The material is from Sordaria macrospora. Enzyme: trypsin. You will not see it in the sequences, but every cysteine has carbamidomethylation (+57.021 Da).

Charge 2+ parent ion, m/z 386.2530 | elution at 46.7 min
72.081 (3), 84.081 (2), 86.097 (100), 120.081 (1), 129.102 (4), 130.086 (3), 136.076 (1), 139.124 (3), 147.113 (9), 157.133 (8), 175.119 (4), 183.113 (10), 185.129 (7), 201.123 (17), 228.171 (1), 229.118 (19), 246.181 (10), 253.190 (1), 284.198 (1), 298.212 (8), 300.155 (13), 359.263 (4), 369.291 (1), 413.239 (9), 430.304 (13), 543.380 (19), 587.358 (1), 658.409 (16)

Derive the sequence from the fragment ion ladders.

A precursor at m/z 386.2530 with charge 2+ means a neutral mass of 770.491 Da.

y ladder from the C-terminus, baseline water + proton = 19.018:
y1 147.113: +128.095 = K
y2 246.181: +99.068 = V
y3 359.263: +113.082 = L/I
y4 430.304: +71.041 = A
y5 543.380: +113.076 = L/I
y6 658.409: +115.029 = D
Delta mass, final y ion to intact peptide (MH+): 113.09 = L/I

b ladder, read from the N-terminal end, beginning with a proton (1.007):
b2 229.118: +228.111 = a gap that could be D + L/I, or E + V, or M + P
b4 413.239: +184.121 = a gap that could be A + L/I
Delta mass, final b ion to full peptide (MH+ minus water): 340.25 = a gap of unknown composition

The peptide matched here is LDIALVK; its mass is calculated as 770.490 Da. Note that the steps do not separate L from I.

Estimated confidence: firm
Peaks accounted for: 72.081 -> immonium V, 84.081 -> immonium K-NH3, 86.097 -> immonium L/I, 129.102 -> y1-H2O, 130.086 -> y1-NH3, 147.113 -> y1, 157.133 -> int. IA-CO, 185.129 -> int. IA, 201.123 -> a2, 228.171 -> y2-H2O, 229.118 -> b2, 246.181 -> y2, 284.198 -> int. ALV, 298.212 -> int. IAL, 300.155 -> int. DIA, 359.263 -> y3, 413.239 -> b4, 430.304 -> y4, 543.380 -> y5, 658.409 -> y6